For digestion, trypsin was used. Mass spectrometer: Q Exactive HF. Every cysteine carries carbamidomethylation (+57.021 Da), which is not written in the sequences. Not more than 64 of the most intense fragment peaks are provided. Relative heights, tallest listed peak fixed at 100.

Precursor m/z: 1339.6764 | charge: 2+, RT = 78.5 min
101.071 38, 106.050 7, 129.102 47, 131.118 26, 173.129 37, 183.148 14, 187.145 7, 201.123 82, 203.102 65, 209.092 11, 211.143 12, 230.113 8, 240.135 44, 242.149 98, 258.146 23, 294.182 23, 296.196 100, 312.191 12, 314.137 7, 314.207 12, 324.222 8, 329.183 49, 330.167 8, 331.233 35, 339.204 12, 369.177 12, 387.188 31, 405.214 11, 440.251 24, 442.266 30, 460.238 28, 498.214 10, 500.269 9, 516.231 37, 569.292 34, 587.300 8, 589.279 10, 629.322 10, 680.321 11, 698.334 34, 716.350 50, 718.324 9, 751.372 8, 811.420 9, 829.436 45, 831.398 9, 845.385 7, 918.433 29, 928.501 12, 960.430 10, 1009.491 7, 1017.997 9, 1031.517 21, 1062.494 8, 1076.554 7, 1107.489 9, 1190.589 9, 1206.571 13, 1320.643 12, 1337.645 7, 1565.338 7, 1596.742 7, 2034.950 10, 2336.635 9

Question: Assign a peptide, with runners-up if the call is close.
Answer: LSIQPLTQEEFDFVLSLEEKEPS
Confidence: 99%

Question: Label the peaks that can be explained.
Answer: 296.196: b3-H2O+ | 201.123: b2+ | 203.102: y2+ | 329.183: int SIQ | 101.071: imm(Q) | 173.129: a2+ | 516.231: int EEKE | 698.334: int PLTQEE | 569.292: int PLTQE | 387.188: int EEK | 442.266: b4+ | 918.433: y8+ | 460.238: y4+ | 440.251: int QPLT | 294.182: int PLT-H2O | 1031.517: y9+ | 312.191: int PLT | 339.204: int IQP | 369.177: int EEK-H2O | 314.207: b3+ | 589.279: y5+ | 831.398: y7+ | 500.269: int LEEK | 718.324: y6+ | 330.167: int SLE | 106.050: y1+ | 314.137: y3-H2O+

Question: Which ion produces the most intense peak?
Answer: The ion b3-H2O+ accounts for m/z 296.196: the first 3 residues (LSI), charge 1+ after loss of water.

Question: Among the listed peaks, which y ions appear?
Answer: y1, y2, y4, y5, y6, y7, y8 and y9.

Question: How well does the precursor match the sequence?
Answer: Taking 1339.6760 as the calculated m/z, the error equals +0.3 ppm.

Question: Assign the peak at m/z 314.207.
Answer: Assignment for m/z 314.207: b3+, i.e. the first 3 residues (LSI), charge 1+.